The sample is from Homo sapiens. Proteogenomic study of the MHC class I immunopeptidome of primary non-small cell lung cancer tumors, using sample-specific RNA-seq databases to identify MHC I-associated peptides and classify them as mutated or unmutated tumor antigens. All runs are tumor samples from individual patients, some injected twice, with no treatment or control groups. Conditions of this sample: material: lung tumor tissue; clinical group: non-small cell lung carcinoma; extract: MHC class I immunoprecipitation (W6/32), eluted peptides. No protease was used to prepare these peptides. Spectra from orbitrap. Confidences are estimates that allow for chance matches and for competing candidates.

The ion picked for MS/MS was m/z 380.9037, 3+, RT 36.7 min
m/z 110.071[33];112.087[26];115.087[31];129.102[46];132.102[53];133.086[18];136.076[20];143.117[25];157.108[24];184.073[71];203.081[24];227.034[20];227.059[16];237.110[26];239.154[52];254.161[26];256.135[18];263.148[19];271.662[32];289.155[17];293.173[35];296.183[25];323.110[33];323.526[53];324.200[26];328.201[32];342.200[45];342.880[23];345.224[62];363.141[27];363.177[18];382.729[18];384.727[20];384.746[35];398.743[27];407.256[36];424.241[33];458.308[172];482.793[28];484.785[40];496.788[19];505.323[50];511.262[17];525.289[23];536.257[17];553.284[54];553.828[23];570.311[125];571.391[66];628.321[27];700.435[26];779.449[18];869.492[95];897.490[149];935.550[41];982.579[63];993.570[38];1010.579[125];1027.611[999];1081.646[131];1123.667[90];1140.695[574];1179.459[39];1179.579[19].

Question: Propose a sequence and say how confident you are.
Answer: RRQEIIRGL
Confidence: 0.99

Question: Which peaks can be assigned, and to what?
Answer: precursor (1140.695), y4 (458.308), b4 (570.311), y5 (571.391), y3 (345.224), b4-17 (553.284), y1 (132.102), b5^2 (342.200), b7-17 (935.550), b3-17 (424.241), y3-17 (328.201), b6^2 (398.743), R-17 immonium (112.087), y6 (700.435), b2-17 (296.183), b2^2 (157.108), b8-17^2 (496.788), b6-17 (779.449)

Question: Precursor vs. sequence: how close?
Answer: With a calculated m/z of 380.9035, the error comes to +0.5 ppm.

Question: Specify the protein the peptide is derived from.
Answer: Glutamine--fructose-6-phosphate aminotransferase [isomerizing] 2 (GFPT2, O94808), residues 503 to 511.

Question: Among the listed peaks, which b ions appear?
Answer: b2, b4, b5 and b6.